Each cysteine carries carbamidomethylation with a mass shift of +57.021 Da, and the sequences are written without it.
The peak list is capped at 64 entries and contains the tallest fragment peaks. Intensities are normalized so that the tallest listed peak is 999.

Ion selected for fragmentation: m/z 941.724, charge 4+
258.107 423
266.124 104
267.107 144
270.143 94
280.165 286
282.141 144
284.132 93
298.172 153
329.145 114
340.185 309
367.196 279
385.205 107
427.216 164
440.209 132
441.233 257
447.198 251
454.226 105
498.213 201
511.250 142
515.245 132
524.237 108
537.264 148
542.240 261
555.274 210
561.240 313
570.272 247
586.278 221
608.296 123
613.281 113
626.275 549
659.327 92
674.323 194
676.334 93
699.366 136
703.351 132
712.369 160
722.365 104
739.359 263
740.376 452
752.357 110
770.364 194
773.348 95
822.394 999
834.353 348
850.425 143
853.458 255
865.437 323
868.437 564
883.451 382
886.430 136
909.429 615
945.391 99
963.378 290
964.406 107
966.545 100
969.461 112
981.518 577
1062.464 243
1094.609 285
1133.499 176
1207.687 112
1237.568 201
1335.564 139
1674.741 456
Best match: IIPTLEEGLQLPSPTATSQLPLESDAVECLNYQH
Assignment confidence: probable
Modified residues: only the fixed ones | Elemental formula: C165H263N41O57S | Calculated mass: 3762.8662 Da | Matched intensity: 37% | Bonds covered: 13 of 33 | From protein: Heterogeneous nuclear ribonucleoprotein K (Hnrnpk, P61979) | Residues: 104-137 | Observed mass: 3762.867 Da | Cleavage: one end was not made by the enzyme
Peak labels:
y(2)-H2O	266.124
y(2)-NH3	267.107
int. PTA	270.143
int. PSP	282.141
y(2)	284.132
int. PLE	340.185
int. PLES	427.216
int. PTLE	441.233
y(3)	447.198
int. PSPTA	454.226
int. PLESD	542.240
int. PSPTAT	555.274
y(4)	561.240
int. PTLEE	570.272
int. PTATSQ	586.278
int. PLESDA	613.281
y(5)	674.323
y(6)	834.353
b(8)	853.458
y(7)-H2O	945.391
b(9)	966.545
y(8)	1062.464
b(10)	1094.609
y(9)	1133.499
b(11)	1207.687
y(11)	1335.564
y(14)	1674.741

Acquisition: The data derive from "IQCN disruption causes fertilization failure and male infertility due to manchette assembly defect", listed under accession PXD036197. The sample derives from Mus musculus. Sample conditions: strain: C57BL/6J; material: testis; time: 8 weeks of age; extract: calmodulin immunoprecipitation eluate. Digested with trypsin. MS used: Q Exactive HF. Note that fragments of known charge are reported as if singly charged.